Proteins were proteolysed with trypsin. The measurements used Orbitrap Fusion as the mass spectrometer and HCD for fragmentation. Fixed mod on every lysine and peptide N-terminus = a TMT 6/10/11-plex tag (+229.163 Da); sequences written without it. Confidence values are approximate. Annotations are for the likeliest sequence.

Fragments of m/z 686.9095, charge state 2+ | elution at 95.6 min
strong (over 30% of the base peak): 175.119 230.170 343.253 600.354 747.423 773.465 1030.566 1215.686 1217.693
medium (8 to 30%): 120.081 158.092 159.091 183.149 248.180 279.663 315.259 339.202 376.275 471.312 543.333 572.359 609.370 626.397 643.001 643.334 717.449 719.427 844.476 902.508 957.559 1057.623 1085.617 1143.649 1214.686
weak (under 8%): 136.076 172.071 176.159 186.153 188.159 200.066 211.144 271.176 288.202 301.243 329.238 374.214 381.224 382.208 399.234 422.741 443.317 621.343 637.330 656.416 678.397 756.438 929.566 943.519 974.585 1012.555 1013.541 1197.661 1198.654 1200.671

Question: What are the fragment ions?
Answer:
  175.12 y1
  288.20 y2
  626.40 y5
  773.47 y6
  902.51 y7
  1030.57 y8
  343.25 b1
  471.31 b2
  600.35 b3
  747.42 b4
  844.48 b5
  957.56 b6
  1085.62 b7
  158.09 y1-NH3
  271.18 y2-NH3
  399.23 y3-NH3
  609.37 y5-NH3
  756.44 y6-NH3
  1012.56 y8-H2O
  1013.54 y8-NH3
  315.26 a1
  443.32 a2
  572.36 a3
  719.43 a4
  929.57 a6
  1057.62 a7
  678.40 precursor-NH3 2+
  183.15 PL-CO internal
  211.14 PL internal
  339.20 PLQ internal
  120.08 immonium F
  230.17 intact tag

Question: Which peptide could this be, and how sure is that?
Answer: LQEFPLQLR
Reliability: 0.99
Runners-up: none close